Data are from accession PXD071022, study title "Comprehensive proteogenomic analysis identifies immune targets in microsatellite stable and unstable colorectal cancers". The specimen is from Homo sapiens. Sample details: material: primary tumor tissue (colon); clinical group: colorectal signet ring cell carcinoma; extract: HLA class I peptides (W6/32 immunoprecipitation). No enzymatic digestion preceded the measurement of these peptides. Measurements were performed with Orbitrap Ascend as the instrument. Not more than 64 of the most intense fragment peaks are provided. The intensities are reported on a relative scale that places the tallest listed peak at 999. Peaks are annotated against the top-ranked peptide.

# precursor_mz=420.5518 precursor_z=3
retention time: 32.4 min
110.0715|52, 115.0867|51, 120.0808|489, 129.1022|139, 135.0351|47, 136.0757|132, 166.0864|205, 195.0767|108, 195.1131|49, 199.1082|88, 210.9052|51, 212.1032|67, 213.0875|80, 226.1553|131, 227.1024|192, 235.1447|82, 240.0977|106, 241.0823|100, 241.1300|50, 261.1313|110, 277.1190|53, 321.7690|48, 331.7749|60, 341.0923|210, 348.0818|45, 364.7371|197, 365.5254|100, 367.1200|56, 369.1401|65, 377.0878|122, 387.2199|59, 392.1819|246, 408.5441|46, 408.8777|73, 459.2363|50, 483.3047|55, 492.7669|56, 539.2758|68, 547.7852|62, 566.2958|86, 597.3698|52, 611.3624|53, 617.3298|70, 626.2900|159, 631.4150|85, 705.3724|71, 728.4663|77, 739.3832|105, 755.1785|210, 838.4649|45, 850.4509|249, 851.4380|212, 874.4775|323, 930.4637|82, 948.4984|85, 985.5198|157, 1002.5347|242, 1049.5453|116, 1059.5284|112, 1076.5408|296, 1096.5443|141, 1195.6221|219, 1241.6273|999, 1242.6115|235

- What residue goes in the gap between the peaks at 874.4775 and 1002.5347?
  Taking the difference yields 128.0572, in agreement with glutamine (Q), residue mass 128.0586.

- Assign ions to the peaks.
  166.09: y1 +F
392.18: y3 +PE
617.33: y5 +PK
387.22: y6^2 +R
874.48: y7 +T
1002.53: y8 +Q
566.30: y9^2 +E
547.79: b9^2
277.12: y2-H2O
985.52: y8-NH3
492.77: y8-H2O^2
240.10: b2-H2O
241.08: b2-NH3
369.14: b3-NH3
626.29: b5-NH3
850.45: b7-H2O
851.44: b7-NH3
948.50: b8-NH3
1076.54: b9-H2O
539.28: b9-NH3^2
483.30: int. TRPK
120.08: Imm-F

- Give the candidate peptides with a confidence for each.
    QEQTRPKPEF (very high, 99%)

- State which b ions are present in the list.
  b9.

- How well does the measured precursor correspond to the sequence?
  The calculated m/z equals 420.5508; accordingly, the error equals +2.4 ppm.

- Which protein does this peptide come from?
  Intracellular hyaluronan-binding protein 4 (HABP4, Q5JVS0), residues 300 to 309.